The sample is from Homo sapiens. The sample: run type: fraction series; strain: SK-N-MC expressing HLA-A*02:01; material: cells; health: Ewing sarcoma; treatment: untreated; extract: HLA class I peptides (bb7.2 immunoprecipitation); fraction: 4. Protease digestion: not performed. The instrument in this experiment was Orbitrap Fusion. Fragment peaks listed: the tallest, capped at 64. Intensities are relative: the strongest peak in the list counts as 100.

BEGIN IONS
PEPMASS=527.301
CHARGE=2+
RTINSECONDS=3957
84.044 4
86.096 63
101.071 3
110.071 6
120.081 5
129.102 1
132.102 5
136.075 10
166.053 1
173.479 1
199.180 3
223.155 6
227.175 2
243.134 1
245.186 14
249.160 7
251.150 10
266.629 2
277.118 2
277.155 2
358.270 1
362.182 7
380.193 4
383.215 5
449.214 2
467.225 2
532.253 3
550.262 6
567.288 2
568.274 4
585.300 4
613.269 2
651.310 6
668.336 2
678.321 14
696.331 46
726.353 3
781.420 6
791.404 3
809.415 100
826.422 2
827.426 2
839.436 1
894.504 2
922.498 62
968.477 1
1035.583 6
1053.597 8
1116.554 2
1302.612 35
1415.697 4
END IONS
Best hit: HLESTQILL
Confidence in the match: 99%
Modified residues: none
Share of listed intensity explained: 77%
Bond coverage: 7 of 8
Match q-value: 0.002
Neutral mass: 1052.587 Da
Peaks accounted for: 132.102 [y(1) +L]; 245.186 [y(2) +L]; 358.270 [y(3) +I]; 251.150 [b(2) +HL]; 380.193 [b(3) +E]; 467.225 [b(4) +S]; 568.274 [b(5) +T]; 696.331 [b(6) +Q]; 809.415 [b(7) +I]; 922.498 [b(8) +L]; 227.175 [y(2)-H2O]; 362.182 [b(3)-H2O]; 449.214 [b(4)-H2O]; 550.262 [b(5)-H2O]; 678.321 [b(6)-H2O]; 791.404 [b(7)-H2O]; 223.155 [a(2)]; 668.336 [a(6)]; 781.420 [a(7)]; 894.504 [a(8)]; 1053.597 [precursor]; 243.134 [internal LE]; 84.044 [imm(E-H2O)]; 86.096 [imm(L/I)]; 101.071 [imm(Q)]; 110.071 [imm(H)]